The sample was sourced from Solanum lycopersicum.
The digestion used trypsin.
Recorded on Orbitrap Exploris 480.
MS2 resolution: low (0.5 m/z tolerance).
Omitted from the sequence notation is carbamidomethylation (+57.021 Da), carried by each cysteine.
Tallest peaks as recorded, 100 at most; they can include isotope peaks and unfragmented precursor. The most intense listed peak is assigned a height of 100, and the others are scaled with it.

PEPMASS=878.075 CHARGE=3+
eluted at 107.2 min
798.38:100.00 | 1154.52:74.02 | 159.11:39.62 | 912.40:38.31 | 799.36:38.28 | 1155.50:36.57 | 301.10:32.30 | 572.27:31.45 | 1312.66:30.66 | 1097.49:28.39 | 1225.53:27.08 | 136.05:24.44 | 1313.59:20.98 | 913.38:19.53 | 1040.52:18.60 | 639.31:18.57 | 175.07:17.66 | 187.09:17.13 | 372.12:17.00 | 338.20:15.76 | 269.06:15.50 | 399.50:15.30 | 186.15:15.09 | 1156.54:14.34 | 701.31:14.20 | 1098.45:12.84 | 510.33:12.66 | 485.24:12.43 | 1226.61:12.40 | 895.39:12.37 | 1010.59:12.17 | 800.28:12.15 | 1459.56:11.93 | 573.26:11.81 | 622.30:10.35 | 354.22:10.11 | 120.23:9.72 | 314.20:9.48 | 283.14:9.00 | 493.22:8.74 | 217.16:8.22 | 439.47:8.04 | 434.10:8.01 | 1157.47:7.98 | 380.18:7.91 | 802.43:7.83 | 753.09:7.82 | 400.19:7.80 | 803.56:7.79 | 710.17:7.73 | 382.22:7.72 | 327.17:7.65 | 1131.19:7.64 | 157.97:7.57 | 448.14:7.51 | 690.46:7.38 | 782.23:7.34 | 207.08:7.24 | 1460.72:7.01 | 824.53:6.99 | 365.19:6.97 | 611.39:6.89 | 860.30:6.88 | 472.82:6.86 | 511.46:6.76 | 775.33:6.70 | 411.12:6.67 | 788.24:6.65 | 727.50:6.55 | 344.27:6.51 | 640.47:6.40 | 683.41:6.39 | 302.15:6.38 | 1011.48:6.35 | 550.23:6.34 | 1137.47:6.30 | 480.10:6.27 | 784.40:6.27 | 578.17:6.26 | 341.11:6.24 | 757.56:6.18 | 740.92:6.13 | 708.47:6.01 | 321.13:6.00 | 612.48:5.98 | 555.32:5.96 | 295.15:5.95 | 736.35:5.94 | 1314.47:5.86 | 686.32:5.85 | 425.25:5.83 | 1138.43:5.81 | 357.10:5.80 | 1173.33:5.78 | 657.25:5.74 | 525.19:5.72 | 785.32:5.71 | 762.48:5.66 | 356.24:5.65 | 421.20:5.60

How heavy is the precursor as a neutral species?
2631.203 Da, which is the difference m/z − 1.00728 multiplied by 3.

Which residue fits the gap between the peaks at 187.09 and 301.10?
Spacing 114.01 -> asparagine (N), residue mass 114.04.

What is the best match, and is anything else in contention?
SVNAPGNLQEYFSAGGQNPESFYR (secure, 99%)

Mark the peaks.
175.07 y1, 338.20 y2, 485.24 y3, 572.27 y4, 701.31 y5, 798.38 y6, 912.40 y7, 1040.52 y8, 1097.49 y9, 1154.52 y10, 1225.53 y11, 1312.66 y12, 1459.56 y13, 1131.19 y20++, 187.09 b2, 301.10 b3, 372.12 b4, 1010.59 b10, 321.13 y2-NH3, 555.32 y4-NH3, 895.39 y7-NH3, 1137.47 y10-NH3, 283.14 b3-H2O, 354.22 b4-H2O, 622.30 b7-H2O, 736.35 b8-NH3, 159.11 a2, 120.23 imm. F, 136.05 imm. Y, 573.26 y4 isotope, 799.36 y6 isotope, 913.38 y7 isotope, 1011.48 b10 isotope, 1098.45 y9 isotope, 1155.50 y10 isotope, 1226.61 y11 isotope, 1313.59 y12 isotope

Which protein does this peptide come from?
Cupin type-1 domain-containing protein (A0A3Q7I6G7), residues 228 to 251; the same sequence is also encoded elsewhere (other genes: 1).

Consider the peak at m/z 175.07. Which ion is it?
Peak at m/z 175.07, assigned y1: the last residue (R), charge 1+.

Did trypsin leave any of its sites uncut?
None.

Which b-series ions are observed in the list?
b2, b3, b4 and b10.